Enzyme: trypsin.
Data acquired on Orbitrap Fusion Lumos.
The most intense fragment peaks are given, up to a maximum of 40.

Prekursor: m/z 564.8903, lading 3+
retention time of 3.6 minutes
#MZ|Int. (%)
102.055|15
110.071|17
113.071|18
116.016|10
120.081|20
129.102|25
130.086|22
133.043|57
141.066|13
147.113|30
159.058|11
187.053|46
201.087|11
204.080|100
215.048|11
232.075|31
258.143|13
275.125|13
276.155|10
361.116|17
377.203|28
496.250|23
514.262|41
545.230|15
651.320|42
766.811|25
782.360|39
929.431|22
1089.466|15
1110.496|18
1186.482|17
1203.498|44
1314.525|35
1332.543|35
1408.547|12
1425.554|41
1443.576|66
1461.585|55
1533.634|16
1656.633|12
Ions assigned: 147.113 = y1 | 276.155 = y2 | 377.203 = y3 | 514.262 = y4 | 651.320 = y5 | 782.360 = y6 | 929.431 = y7 | 1089.466 = y8 | 545.230 = y8 2+ | 1203.498 = y9 | 1332.543 = y10 | 1461.585 = y11 | 766.811 = y12 2+ | 232.075 = b2 | 361.116 = b3 | 129.102 = y1-H2O | 130.086 = y1-NH3 | 258.143 = y2-H2O | 496.250 = y4-H2O | 1186.482 = y9-NH3 | 1314.525 = y10-H2O | 1443.576 = y11-H2O | 133.043 = a1 | 204.080 = a2 | 201.087 = internal AE | 275.125 = internal HH | 102.055 = imm(E) | 110.071 = imm(H) | 120.081 = imm(F)
Hits:
1. C[Carbamidomethyl]AEENC[Carbamidomethyl]FMHHTEK: 0.99
Calculated monoisotopic mass: 1691.6490 Da | Precursor mass error: +0.0 ppm | Matched intensity: 81% | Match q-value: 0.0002 | Measured neutral mass: 1691.649 Da